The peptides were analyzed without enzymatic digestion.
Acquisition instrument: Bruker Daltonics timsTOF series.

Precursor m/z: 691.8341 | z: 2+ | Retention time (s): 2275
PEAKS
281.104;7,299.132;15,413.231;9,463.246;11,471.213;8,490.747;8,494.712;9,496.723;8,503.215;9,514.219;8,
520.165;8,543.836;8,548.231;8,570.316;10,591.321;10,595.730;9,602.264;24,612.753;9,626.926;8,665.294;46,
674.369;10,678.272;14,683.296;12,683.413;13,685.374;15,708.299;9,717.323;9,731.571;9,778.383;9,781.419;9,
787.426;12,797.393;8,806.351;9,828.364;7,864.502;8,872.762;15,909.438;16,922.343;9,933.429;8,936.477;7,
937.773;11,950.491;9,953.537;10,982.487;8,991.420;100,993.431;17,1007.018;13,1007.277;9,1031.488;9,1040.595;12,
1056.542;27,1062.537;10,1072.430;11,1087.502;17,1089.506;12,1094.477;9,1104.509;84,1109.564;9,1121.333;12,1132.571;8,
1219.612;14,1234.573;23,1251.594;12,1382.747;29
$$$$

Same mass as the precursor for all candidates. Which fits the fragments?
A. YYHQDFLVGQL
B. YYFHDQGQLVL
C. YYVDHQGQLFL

Candidate C, YYVDHQGQLFL.

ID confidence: 99%
Assignments: 299.132: a2, 678.272: b5, 806.351: b6, 991.420: b8, 1056.542: y9, 1087.502: b9-NH3, 1104.509: b9, 1219.612: y10, 1234.573: b10-NH3, 1251.594: b10